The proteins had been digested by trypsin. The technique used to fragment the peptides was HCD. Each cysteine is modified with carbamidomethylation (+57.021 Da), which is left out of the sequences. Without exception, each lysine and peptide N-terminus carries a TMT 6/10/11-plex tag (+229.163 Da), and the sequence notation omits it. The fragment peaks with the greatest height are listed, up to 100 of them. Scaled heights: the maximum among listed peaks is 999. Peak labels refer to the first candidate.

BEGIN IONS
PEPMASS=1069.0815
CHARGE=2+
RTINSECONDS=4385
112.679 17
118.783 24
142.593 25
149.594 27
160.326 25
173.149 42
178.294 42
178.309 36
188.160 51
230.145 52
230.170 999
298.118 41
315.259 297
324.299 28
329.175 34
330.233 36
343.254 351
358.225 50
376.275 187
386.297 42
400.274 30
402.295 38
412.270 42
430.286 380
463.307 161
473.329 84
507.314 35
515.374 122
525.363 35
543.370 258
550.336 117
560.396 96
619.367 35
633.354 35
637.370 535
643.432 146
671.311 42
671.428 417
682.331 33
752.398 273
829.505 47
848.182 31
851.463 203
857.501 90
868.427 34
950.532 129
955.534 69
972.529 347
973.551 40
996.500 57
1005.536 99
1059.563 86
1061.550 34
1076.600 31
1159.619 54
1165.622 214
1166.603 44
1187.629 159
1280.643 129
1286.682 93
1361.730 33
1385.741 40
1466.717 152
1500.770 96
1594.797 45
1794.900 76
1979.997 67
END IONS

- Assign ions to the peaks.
  376.275 y_1; 463.307 y_2; 550.336 y_3; 637.370 y_4; 752.398 y_5; 851.463 y_6; 950.532 y_7; 1165.622 y_9; 1280.643 y_10; 1466.717 y_11; 1594.797 y_12; 1794.900 y_14; 343.254 b_1; 430.286 b_2; 543.370 b_3; 671.428 b_4; 857.501 b_5; 972.529 b_6; 1059.563 b_7; 1187.629 b_8; 1286.682 b_9; 1385.741 b_10; 1500.770 b_11; 619.367 y_4-18; 1061.550 y_8-17; 412.270 b_2-18; 525.363 b_3-18; 315.259 a_1; 402.295 a_2; 515.374 a_3; 643.432 a_4; 829.505 a_5; 1159.619 a_8; 230.170 intact tag

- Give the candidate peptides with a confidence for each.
  1) ISLQWDSQVVDSSSK, probability 0.99